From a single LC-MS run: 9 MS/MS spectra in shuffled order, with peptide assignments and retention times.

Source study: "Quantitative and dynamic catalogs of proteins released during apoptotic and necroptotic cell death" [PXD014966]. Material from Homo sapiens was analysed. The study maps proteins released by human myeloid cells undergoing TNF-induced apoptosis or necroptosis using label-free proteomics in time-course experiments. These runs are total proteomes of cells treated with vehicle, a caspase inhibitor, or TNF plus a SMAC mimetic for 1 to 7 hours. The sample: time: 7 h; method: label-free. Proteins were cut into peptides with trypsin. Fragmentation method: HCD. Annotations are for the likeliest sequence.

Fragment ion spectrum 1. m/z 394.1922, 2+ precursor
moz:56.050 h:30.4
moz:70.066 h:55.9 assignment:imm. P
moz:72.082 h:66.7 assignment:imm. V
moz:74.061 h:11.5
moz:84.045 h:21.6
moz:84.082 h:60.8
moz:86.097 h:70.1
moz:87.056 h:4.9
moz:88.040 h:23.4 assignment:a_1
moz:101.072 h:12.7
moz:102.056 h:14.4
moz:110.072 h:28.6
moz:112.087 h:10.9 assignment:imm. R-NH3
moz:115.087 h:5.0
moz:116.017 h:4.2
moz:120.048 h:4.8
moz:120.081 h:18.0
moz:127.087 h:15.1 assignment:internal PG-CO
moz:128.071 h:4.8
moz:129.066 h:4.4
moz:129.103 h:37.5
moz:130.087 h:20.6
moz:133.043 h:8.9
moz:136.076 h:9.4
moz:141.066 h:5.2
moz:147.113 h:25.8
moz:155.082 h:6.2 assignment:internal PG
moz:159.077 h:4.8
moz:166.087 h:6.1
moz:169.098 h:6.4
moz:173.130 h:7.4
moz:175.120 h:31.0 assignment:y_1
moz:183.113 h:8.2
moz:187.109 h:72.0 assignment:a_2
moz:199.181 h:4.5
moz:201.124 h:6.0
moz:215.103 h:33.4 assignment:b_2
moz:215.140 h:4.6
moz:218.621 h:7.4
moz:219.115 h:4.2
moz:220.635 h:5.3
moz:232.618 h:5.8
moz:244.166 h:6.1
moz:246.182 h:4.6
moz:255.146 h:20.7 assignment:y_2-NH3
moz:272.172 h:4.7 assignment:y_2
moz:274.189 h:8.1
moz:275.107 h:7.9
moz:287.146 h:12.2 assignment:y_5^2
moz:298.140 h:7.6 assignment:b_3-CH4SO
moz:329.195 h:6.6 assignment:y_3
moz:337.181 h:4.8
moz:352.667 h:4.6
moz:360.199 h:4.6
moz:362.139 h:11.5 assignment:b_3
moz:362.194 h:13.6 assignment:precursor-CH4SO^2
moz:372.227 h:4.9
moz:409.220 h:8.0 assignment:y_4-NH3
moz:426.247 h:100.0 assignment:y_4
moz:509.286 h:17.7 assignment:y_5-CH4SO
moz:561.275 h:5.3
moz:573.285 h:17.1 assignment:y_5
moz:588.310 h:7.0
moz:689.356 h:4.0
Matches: {"DVM(ox)PGPR": "98%"}
tR = 15.2 min

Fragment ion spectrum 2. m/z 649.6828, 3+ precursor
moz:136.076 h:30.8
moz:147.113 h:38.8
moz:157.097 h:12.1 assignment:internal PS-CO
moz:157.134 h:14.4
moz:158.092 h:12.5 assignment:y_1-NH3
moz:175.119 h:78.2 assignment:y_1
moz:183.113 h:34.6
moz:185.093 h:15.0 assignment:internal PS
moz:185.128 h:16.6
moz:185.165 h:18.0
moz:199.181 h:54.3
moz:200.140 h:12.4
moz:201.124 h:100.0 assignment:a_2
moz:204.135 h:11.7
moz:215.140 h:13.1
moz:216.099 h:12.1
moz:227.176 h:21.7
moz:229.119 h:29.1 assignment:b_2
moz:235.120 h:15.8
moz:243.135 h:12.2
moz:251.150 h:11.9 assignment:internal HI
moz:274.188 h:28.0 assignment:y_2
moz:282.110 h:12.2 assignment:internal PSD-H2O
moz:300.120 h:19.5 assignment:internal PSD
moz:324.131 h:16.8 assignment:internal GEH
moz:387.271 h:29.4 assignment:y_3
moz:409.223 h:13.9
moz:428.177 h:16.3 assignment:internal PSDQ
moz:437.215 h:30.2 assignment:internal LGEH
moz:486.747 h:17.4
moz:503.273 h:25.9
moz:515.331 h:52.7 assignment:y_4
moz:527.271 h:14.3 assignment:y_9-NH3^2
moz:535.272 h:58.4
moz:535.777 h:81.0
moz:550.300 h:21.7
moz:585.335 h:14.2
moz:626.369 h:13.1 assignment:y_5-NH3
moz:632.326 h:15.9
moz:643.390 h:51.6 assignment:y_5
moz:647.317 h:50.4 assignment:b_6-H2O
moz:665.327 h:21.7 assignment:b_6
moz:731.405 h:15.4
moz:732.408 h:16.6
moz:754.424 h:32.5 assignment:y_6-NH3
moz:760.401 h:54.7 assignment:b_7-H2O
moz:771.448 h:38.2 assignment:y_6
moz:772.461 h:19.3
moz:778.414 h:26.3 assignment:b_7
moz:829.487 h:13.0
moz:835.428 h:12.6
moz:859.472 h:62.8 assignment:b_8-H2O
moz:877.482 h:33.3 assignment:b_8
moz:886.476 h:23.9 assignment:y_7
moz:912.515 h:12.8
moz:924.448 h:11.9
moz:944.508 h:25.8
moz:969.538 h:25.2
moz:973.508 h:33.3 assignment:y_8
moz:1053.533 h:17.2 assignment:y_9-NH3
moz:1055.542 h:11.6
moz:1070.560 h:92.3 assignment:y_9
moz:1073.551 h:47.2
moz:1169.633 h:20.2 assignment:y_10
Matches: {"EVLGEHIVPSDQQQIVR": "99%"}
tR = 58.8 min

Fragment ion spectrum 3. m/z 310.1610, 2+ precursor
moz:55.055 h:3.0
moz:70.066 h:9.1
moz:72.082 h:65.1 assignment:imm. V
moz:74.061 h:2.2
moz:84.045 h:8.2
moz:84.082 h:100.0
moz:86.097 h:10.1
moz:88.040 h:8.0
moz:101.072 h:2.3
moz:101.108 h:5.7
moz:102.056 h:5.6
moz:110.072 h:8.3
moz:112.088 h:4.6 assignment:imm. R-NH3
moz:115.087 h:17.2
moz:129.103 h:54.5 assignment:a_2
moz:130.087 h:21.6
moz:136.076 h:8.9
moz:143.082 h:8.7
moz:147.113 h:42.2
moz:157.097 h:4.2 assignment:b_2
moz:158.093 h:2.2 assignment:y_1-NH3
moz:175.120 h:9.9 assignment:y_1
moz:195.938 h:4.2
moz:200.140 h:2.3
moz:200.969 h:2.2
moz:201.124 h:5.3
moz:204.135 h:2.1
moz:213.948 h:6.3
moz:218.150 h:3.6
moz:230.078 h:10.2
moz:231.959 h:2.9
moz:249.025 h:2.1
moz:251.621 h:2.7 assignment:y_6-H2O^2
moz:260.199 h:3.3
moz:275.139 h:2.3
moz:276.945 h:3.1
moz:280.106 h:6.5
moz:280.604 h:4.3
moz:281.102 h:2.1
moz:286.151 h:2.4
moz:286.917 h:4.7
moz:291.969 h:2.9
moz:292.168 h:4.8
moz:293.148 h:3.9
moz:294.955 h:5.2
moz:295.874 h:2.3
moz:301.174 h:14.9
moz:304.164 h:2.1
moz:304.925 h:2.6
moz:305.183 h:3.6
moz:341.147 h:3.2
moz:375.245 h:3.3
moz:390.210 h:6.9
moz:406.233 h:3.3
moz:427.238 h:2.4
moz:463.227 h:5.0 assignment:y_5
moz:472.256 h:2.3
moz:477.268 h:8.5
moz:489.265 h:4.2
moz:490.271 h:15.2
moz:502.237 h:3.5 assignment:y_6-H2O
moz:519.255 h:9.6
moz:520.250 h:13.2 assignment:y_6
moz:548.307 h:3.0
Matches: {"VGSGSGR": "85%"}
tR = 1.4 min

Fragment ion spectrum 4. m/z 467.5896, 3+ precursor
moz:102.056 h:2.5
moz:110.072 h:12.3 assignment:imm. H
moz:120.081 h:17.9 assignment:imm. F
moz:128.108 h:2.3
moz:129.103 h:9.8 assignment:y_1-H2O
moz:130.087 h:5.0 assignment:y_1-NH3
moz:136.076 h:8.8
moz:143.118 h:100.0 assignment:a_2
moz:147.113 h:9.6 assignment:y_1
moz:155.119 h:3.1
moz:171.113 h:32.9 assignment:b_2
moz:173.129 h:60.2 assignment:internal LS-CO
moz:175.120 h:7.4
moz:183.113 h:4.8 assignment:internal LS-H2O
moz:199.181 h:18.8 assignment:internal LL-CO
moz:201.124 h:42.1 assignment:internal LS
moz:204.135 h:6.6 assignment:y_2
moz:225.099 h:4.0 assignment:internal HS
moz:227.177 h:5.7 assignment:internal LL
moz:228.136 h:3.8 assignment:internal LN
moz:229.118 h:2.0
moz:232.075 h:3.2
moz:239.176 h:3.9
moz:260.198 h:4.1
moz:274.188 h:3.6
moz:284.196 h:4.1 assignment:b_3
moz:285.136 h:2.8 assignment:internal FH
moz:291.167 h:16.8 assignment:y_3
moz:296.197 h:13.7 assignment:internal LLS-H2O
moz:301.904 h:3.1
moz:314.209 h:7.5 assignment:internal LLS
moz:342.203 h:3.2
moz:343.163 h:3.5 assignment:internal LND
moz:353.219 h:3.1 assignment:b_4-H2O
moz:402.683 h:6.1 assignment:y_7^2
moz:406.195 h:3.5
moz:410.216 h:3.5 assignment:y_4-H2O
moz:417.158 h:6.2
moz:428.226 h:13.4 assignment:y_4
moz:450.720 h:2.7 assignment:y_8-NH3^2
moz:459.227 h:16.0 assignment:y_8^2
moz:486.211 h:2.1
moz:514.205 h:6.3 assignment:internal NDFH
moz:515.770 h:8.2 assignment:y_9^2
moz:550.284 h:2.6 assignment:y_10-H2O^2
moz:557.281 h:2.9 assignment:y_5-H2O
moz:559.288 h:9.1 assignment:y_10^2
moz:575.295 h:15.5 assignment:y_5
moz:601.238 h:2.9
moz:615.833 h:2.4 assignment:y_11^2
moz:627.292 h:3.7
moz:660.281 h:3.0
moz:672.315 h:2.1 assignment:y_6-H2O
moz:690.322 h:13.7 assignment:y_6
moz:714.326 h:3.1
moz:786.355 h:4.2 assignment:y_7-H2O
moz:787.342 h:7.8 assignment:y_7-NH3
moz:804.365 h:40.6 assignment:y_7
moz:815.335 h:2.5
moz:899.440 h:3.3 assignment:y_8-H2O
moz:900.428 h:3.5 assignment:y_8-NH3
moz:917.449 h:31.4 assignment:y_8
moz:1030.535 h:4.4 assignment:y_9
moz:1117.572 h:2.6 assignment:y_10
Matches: {"GLLSLLNDFHSGK": "99%"}
tR = 92.6 min

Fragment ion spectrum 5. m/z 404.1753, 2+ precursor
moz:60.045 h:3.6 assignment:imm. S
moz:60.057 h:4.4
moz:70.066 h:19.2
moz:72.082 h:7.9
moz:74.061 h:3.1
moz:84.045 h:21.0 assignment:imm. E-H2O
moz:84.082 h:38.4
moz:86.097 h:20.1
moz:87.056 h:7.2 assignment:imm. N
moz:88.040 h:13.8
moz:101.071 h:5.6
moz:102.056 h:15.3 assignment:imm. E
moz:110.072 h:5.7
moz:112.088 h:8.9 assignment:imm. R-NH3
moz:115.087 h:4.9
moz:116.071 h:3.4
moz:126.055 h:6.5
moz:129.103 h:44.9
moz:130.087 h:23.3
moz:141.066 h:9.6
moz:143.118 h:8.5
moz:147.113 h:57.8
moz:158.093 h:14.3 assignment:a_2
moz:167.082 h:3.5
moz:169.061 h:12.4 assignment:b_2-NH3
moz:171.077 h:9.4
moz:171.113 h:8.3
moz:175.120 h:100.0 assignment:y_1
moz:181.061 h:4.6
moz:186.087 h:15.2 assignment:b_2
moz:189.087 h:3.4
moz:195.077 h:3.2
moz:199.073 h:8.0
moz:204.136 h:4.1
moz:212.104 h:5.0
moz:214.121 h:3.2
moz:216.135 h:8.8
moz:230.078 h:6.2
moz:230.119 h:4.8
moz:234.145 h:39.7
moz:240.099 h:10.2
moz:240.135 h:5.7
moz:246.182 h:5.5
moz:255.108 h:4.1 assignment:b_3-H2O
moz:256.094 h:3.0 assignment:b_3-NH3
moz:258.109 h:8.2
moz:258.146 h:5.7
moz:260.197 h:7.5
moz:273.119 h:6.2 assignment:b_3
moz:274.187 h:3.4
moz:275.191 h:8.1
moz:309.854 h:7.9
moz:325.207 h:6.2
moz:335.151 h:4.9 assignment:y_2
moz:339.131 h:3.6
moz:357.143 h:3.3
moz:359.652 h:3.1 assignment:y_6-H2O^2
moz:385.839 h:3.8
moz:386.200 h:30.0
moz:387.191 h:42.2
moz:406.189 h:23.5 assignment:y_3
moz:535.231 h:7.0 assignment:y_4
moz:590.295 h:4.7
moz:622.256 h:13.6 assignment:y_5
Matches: {"ANSEAC(cam)R": "95%"}
tR = 3.3 min

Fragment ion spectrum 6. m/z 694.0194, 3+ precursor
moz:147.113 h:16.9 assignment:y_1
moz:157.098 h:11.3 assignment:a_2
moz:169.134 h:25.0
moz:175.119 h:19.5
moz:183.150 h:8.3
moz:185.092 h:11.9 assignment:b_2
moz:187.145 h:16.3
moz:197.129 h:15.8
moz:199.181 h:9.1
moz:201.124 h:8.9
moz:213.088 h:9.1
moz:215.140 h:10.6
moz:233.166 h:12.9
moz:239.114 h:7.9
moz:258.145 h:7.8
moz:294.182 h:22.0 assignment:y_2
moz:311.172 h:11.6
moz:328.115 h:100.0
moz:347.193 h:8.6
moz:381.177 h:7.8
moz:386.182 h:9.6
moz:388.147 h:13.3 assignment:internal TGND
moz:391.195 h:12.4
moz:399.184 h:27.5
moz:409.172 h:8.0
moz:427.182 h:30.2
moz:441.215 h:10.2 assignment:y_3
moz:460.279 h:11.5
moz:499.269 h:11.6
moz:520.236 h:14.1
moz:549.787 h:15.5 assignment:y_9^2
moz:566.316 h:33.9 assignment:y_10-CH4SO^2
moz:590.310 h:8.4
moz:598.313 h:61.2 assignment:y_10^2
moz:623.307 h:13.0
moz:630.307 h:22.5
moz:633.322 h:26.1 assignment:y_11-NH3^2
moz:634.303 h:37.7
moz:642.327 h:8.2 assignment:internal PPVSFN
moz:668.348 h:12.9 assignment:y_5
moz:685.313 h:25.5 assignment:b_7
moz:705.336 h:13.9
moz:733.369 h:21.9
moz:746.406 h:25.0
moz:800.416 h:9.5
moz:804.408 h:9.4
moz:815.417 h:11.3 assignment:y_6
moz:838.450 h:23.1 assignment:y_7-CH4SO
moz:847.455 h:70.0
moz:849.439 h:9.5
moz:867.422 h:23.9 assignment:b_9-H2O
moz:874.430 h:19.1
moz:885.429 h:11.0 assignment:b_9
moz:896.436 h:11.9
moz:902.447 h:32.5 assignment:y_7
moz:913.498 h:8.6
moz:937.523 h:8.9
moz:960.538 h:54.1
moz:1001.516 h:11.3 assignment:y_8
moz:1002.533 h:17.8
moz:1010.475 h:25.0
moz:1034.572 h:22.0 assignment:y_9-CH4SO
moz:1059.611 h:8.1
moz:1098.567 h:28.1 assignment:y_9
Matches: {"SPITGNDLSPPVSFNLM(ox)FK": "99%"}
tR = 96.7 min

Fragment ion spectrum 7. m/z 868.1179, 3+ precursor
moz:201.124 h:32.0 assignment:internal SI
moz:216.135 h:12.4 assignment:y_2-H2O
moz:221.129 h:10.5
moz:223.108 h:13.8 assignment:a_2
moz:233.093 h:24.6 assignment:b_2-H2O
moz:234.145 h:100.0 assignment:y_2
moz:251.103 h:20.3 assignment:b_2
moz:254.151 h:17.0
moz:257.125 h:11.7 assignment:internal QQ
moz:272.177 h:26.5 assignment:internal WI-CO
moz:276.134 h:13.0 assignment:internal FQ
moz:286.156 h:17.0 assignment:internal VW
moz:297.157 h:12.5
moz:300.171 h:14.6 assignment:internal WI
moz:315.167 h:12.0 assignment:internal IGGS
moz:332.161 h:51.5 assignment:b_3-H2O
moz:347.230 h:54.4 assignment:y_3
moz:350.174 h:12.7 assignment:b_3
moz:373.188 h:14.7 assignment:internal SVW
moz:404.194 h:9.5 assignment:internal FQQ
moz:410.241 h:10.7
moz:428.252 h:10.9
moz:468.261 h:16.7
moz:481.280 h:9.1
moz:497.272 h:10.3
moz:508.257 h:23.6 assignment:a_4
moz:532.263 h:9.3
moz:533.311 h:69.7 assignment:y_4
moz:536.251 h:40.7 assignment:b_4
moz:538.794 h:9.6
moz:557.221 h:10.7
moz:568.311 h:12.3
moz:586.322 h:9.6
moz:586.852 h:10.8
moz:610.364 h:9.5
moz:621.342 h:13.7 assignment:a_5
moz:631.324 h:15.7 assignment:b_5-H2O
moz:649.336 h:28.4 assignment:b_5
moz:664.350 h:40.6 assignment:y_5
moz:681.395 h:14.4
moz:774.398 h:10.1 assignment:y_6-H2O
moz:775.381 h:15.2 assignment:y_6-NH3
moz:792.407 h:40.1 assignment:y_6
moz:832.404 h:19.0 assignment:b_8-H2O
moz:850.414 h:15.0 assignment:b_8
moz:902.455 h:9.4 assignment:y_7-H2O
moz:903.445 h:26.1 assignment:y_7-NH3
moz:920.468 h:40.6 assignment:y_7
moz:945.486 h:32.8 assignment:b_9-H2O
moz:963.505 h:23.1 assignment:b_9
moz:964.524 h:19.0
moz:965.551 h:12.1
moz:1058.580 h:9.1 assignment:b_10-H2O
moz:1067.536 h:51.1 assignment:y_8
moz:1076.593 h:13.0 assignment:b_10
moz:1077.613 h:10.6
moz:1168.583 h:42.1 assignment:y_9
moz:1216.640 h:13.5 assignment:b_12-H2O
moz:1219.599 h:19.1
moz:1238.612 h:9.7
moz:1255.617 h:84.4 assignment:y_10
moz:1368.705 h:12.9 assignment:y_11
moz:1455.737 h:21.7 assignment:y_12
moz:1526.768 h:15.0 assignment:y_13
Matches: {"YSVWIGGSILASLSTFQQMWISK": "99%"}
tR = 99.2 min

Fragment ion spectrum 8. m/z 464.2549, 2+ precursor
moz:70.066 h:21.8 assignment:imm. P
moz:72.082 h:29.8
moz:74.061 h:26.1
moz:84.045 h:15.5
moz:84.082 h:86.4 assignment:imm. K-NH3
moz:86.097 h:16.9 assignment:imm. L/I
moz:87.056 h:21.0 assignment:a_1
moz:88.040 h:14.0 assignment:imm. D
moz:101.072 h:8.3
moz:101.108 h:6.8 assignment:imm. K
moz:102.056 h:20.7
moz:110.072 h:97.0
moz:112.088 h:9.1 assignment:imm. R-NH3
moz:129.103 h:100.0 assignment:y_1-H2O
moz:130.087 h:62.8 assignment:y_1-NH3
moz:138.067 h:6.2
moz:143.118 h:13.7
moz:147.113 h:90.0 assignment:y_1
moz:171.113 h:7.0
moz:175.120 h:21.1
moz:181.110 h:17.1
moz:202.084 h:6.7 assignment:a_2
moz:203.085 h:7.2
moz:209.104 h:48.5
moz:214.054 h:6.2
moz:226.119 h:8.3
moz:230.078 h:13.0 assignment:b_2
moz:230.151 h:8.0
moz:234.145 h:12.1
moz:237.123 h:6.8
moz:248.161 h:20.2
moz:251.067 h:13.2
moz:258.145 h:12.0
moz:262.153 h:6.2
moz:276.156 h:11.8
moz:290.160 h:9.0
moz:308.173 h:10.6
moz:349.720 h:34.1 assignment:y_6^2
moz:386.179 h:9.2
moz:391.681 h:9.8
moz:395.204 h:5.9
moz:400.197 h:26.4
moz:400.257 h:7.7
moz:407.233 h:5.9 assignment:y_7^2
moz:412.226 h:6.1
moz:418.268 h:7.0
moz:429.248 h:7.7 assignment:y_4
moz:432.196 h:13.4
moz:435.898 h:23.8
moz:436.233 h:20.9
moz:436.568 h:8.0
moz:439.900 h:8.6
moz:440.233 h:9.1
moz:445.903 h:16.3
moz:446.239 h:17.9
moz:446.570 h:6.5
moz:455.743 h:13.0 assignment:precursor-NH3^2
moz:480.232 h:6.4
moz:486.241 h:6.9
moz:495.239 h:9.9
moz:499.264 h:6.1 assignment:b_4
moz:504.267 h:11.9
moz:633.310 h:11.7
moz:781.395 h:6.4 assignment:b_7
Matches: {"NDLRPANK": "98%"}
tR = 10.3 min

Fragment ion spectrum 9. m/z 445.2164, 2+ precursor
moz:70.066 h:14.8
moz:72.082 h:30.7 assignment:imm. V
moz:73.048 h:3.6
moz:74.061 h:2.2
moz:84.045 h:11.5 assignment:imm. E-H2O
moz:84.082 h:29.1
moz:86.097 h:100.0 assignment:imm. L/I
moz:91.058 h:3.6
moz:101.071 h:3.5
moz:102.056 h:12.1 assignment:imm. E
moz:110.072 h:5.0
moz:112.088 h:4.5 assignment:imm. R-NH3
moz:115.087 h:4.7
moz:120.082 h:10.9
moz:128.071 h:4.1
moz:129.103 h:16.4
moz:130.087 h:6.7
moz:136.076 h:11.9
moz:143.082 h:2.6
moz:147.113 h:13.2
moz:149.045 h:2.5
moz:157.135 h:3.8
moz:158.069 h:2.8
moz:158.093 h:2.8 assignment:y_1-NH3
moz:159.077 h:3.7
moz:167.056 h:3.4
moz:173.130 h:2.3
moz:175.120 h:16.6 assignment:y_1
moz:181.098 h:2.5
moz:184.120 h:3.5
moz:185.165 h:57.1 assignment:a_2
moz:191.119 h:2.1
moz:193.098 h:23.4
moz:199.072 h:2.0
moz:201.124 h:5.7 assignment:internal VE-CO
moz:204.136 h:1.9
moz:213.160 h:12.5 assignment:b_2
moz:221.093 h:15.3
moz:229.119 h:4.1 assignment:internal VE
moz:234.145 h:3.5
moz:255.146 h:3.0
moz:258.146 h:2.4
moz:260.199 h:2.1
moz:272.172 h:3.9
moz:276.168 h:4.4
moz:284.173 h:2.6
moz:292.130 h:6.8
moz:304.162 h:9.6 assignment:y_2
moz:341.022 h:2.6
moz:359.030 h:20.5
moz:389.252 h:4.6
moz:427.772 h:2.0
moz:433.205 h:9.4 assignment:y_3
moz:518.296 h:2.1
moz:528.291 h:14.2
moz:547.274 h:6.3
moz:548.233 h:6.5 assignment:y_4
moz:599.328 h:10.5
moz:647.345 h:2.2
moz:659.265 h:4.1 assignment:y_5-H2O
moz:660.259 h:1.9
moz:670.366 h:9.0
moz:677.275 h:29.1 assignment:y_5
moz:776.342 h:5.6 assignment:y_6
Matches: {"LVEDEER": "99%"}
tR = 15.1 min